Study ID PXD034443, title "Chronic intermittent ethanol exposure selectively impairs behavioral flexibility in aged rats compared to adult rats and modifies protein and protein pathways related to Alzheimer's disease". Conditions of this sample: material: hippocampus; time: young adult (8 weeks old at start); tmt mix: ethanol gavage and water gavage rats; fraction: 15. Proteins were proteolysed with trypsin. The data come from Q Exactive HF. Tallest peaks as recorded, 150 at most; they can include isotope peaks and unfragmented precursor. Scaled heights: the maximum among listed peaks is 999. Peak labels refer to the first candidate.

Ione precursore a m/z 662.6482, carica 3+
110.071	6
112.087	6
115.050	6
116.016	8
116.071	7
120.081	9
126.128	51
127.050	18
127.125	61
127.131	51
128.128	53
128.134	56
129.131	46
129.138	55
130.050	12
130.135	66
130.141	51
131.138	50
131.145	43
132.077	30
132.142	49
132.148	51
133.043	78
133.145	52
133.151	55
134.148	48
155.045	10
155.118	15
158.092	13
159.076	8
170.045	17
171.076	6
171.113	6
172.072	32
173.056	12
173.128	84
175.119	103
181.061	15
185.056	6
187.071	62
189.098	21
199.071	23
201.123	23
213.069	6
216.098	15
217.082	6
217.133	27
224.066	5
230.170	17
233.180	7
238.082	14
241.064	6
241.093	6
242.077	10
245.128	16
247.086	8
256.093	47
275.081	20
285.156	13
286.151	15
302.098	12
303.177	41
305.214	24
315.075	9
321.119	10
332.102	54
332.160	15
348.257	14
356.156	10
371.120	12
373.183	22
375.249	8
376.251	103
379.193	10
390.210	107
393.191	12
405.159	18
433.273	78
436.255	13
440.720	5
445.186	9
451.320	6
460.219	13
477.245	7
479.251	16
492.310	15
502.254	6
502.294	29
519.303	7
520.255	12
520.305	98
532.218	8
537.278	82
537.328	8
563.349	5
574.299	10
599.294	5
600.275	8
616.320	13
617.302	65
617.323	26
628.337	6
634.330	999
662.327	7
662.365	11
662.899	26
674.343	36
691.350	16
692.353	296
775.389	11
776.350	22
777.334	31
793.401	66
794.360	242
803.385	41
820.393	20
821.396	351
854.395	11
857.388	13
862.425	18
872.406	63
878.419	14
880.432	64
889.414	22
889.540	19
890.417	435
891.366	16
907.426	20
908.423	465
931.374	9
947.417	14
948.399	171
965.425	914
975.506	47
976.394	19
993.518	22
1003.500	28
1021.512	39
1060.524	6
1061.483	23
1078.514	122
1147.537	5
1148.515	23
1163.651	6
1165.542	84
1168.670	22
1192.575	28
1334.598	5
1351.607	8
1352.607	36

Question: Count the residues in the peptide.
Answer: The peptide has 16 residues.

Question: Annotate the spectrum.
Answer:
y1 175.119
y2 303.177
y3 390.210
y4 537.278
y5 634.330
y6 794.360
y8 965.425
y10 1165.542
y12 1351.607
y14++ 777.334
b1 376.251
b2 433.273
b3 520.305
b5 692.353
b6 821.396
b7 908.423
b8 1021.512
b10 1192.575
b11 1352.607
y1-NH3 158.092
y2-NH3 286.151
y3-NH3 373.183
y4-NH3 520.255
y5-H2O 616.320
y5-NH3 617.302
y6-H2O 776.350
y8-H2O 947.417
y8-NH3 948.399
y9-NH3 1061.483
y10-H2O 1147.537
y10-NH3 1148.515
b3-H2O 502.294
b4-H2O 617.323
b5-H2O 674.343
b6-H2O 803.385
b7-H2O 890.417
b8-H2O 1003.500
b9-H2O 1060.524
b11-H2O 1334.598
a1 348.257
a3 492.310
a6 793.401
a7 880.432
a8 993.518
int(GE-CO) 159.076
int(IG) 171.113
int(GN) 172.072
int(DG) 173.056
int(SI-CO) 173.128
int(GE) 187.071
int(ES-H2O) 199.071
int(SI) 201.123
int(SQ) 216.098
int(ES) 217.082
int(PF-CO) 217.133
int(PF) 245.128
int(NC(cam)-CO) 247.086
int(NC(cam)) 275.081
int(IGN) 285.156
int(DGE) 302.098
int(GNC(cam)) 332.102
int(PFS) 332.160
int(C(cam)PF) 405.159
int(IGNC(cam)) 445.186
int(PFSQ) 460.219
R-NH3 immonium 112.087
F immonium 120.081
C(cam) immonium 133.043
cleaved tag 305.214
reporter ion 126.128
reporter ion 127.125
reporter ion 127.131
reporter ion 128.128
reporter ion 128.134
reporter ion 129.131
reporter ion 129.138
reporter ion 130.135
reporter ion 130.141
reporter ion 131.138
reporter ion 131.145
reporter ion 132.142
reporter ion 132.148
reporter ion 133.145
reporter ion 133.151
reporter ion 134.148

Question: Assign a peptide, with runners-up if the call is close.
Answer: (tmtpro)-AGSDGESIGNC(cam)PFSQR, probability 99%

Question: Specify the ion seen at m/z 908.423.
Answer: The annotation at m/z 908.423 is b7, which stands for the first 7 residues (AGSDGES), charge 1+.